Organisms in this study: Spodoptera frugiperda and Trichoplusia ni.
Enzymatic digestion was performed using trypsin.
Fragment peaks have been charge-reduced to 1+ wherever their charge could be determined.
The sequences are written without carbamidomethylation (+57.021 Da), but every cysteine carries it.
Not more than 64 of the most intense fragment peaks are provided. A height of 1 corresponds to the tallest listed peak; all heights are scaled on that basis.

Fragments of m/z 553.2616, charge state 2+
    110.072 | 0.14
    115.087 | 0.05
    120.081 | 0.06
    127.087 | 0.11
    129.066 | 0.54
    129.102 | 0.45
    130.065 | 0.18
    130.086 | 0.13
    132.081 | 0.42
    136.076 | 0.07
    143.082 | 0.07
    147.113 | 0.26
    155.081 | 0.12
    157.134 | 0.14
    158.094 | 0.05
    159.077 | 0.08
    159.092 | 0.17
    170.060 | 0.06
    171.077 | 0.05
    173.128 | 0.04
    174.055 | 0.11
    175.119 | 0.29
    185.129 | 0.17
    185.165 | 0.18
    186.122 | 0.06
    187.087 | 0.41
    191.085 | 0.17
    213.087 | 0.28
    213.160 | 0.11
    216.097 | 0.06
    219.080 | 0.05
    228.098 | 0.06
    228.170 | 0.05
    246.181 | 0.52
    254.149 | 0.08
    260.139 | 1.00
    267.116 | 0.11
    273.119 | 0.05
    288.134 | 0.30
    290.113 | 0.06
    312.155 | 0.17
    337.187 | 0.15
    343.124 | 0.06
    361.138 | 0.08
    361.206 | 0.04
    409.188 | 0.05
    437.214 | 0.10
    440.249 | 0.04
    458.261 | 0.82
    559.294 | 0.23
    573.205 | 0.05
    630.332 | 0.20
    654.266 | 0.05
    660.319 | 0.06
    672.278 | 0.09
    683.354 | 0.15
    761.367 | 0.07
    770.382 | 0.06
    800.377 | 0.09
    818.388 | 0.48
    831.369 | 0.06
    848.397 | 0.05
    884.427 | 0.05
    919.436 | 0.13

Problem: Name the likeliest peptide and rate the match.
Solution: TWGTSDPDVK, probability 95%

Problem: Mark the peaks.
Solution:
129.102,y1-H2O
130.086,y1-NH3
147.113,y1
159.092,imm W
228.170,y2-H2O
246.181,y2
260.139,a2
288.134,b2
312.155,int PDV
361.138,int GTSD
361.206,y3
440.249,y4-H2O
458.261,y4
660.319,y6
761.367,y7
800.377,y8-H2O
818.388,y8

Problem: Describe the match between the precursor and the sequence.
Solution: Expected m/z 553.2617; deviation -0.1 ppm.